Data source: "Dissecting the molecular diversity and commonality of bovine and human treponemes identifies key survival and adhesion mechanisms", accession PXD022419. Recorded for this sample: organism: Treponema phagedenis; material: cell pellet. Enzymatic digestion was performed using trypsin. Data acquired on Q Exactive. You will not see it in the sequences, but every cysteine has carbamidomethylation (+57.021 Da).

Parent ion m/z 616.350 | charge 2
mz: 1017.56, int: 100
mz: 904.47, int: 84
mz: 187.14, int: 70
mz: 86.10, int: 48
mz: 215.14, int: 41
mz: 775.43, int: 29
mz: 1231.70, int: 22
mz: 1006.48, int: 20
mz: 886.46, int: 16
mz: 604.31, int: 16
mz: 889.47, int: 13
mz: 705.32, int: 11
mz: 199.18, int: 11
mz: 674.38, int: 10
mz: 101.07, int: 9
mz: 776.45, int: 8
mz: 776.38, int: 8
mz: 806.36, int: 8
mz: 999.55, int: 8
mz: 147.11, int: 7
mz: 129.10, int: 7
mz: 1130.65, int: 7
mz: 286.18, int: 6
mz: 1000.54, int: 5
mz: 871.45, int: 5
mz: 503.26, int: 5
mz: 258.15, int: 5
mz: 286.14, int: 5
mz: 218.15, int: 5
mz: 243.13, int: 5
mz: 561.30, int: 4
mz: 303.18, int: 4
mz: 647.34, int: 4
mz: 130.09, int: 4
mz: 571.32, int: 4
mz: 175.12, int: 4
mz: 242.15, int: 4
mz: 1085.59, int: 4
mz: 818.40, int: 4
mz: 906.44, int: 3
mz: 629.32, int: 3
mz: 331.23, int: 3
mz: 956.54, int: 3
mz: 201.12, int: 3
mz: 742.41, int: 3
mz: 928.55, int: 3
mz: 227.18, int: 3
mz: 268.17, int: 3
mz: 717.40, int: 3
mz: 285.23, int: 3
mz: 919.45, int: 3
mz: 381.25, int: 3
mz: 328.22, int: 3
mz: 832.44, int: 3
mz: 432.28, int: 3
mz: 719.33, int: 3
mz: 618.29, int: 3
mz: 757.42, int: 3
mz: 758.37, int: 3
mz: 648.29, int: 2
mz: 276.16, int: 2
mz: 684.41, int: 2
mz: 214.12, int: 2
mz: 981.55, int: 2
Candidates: {"TLIETIREEK": "99%"}
Molecular formula: C53H94N14O19; Share of listed intensity explained: 72%
Ion assignments: 86.10 is immonium L/I, 129.10 is y1-H2O, 130.09 is y1-NH3, 147.11 is y1, 187.14 is a2, 199.18 is LI-CO internal, 215.14 is b2, 227.18 is LI internal, 243.13 is IE internal, 258.15 is y2-H2O, 276.16 is y2, 328.22 is b3, 561.30 is y4, 674.38 is y5, 757.42 is y6-H2O, 775.43 is y6, 886.46 is y7-H2O, 904.47 is y7, 928.55 is a8, 956.54 is b8, 999.55 is y8-H2O, 1000.54 is y8-NH3, 1017.56 is y8, 1085.59 is b9, 1130.65 is y9, 1231.70 is parent
Further peaks fit a co-eluting peptide: KQISNLQQSISDAEQR (3+), giving 175.12 is y1, 303.18 is y2, 503.26 is y4, 571.32 is b5, 618.29 is y5, 684.41 is b6, 705.32 is y6, 818.40 is y7